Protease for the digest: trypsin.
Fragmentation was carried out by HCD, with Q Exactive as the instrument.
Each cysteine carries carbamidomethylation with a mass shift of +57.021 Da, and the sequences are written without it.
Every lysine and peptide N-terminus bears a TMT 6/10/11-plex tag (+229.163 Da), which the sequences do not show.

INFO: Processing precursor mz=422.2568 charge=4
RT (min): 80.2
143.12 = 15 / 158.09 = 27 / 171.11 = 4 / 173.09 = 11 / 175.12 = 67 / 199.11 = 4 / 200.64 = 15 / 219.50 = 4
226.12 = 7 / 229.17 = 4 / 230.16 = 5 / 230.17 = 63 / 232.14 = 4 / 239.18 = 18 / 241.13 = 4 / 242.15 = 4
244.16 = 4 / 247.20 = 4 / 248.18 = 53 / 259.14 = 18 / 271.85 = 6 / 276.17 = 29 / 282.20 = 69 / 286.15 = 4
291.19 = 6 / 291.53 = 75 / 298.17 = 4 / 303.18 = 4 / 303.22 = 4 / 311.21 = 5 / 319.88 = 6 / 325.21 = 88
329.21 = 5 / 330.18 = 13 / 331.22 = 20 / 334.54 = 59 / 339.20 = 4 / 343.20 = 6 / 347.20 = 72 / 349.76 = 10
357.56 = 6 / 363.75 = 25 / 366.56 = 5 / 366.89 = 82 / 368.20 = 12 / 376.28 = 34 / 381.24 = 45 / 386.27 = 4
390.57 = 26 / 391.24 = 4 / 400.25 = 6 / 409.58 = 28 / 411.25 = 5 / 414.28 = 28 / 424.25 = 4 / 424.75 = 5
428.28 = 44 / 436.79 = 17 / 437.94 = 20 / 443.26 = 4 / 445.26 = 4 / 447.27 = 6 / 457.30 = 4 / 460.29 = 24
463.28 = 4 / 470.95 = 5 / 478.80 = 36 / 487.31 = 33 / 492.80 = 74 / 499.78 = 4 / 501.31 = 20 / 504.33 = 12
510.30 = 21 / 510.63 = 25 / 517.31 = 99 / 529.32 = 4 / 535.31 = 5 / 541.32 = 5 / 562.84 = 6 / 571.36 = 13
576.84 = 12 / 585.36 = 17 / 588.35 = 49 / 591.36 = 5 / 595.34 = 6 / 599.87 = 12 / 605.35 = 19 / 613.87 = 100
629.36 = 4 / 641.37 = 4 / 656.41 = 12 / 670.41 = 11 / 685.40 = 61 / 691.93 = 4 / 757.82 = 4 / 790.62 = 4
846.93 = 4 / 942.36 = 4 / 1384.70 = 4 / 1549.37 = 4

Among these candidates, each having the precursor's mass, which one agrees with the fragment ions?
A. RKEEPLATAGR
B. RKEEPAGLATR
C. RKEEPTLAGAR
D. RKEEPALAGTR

B

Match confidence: 99%
Interpreted peaks: 175.12 (y1), 276.17 (y2), 347.20 (y3), 460.29 (y4), 517.31 (y5), 588.35 (y6), 685.40 (y7), 343.20 (y7++), 386.27 (b1), 436.79 (b3++), 291.53 (b3+++), 501.31 (b4++), 334.54 (b4+++), 366.89 (b5+++), 585.36 (b6++), 390.57 (b6+++), 613.87 (b7++), 409.58 (b7+++), 670.41 (b8++), 447.27 (b8+++), 470.95 (b9+++), 158.09 (y1-NH3), 259.14 (y2-NH3), 330.18 (y3-NH3), 443.26 (y4-NH3), 363.75 (b2-NH3++), 428.28 (b3-NH3++), 492.80 (b4-NH3++), 541.32 (b5-NH3++), 576.84 (b6-NH3++), 605.35 (b7-NH3++), 143.12 (int(GL-CO)), 171.11 (int(GL)), 173.09 (int(AT)), 226.12 (int(PAG)), 242.15 (int(AGL)), 339.20 (int(PAGL)), 487.31 (int(KE)), 230.17 (whole tag)